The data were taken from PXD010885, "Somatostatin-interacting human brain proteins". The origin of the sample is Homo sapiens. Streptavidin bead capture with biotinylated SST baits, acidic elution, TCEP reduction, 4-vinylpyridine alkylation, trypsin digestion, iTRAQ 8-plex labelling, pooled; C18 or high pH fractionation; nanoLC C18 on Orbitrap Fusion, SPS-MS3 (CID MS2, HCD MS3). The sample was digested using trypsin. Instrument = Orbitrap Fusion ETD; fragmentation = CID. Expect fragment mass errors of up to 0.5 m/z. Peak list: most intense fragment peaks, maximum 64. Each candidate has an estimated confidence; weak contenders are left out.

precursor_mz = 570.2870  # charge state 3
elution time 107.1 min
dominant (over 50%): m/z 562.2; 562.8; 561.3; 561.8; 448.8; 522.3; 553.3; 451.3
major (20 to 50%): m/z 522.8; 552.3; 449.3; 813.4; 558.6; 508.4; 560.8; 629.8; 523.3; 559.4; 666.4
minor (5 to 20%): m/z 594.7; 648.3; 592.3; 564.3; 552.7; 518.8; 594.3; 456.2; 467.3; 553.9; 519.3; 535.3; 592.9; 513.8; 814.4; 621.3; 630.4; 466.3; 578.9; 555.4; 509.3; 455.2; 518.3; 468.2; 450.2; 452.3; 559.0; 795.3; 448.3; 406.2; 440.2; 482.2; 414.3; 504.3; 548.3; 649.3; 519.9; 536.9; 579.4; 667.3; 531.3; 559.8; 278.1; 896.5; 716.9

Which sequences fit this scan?
EFFEIM(ox)PNYAK(itraq8)
Confidence in the match: very strong

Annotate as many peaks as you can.
406.2 [b3-H2O+], 448.8 [y5++], 451.3 [y1+], 452.3 [y1+ isotope], 522.3 [y2+ or y6++], 535.3 [b4-H2O+], 553.3 [b4+], 578.9 [y7++], 594.3 [b9++], 629.8 [b10++], 666.4 [b5+], 667.3 [b5+ isotope], 716.9 [y9++], 813.4 [b6+], 814.4 [b6+ isotope], 896.5 [y5+]

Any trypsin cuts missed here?
None present.

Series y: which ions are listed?
y1, y5, y7 and y9.